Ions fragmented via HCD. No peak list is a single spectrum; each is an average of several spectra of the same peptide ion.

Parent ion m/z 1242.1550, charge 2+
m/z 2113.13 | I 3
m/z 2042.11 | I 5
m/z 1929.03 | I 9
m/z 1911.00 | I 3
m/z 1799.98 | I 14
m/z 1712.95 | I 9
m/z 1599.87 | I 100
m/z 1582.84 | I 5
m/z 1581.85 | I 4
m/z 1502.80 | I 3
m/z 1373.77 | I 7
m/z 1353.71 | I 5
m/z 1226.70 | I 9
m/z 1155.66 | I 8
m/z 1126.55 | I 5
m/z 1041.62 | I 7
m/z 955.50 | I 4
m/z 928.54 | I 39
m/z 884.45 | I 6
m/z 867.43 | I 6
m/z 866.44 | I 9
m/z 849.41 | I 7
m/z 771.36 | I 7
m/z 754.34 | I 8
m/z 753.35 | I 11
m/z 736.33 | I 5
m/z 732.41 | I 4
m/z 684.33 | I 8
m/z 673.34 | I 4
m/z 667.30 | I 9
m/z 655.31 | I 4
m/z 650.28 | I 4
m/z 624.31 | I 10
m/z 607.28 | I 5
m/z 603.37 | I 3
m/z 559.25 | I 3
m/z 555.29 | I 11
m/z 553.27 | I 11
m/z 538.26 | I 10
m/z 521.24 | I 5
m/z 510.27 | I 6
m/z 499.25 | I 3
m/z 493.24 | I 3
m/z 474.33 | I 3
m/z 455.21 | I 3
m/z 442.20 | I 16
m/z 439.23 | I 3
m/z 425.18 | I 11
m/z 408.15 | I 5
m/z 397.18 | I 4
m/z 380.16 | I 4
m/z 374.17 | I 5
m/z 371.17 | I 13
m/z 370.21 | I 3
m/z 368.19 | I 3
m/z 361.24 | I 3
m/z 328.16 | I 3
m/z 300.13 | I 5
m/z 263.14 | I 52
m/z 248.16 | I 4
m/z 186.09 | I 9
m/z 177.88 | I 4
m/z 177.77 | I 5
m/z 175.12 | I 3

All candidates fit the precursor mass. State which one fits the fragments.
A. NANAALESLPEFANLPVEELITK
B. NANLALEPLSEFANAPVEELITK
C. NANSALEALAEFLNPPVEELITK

The answer is A, NANAALESLPEFANLPVEELITK. Counting the matched b and y ions gives 25 for A, 8 for B and 13 for C.

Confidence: 99%
Marked peaks: 186.09 [b2], 248.16 [y2], 300.13 [b3], 328.16 [int. ANAA], 361.24 [y3], 370.21 [int. NAAL], 371.17 [b4], 374.17 [int. PEF], 425.18 [b5-NH3], 442.20 [b5], 455.21 [int. PVEE], 474.33 [y4], 538.26 [b6-NH3], 555.29 [b6], 559.25 [int. PEFAN], 603.37 [y5], 667.30 [b7-NH3], 684.33 [b7], 732.41 [y6], 753.35 [b8-H2O], 754.34 [b8-NH3], 771.36 [b8], 866.44 [b9-H2O], 867.43 [b9-H2O 13C], 884.45 [b9], 928.54 [y8], 1041.62 [y9], 1155.66 [y10], 1226.70 [y11], 1373.77 [y12], 1502.80 [y13], 1581.85 [y14-H2O], 1582.84 [y14-NH3], 1599.87 [y14], 1712.95 [y15], 1799.98 [y16], 1911.00 [y17-H2O], 1929.03 [y17], 2042.11 [y18], 2113.13 [y19]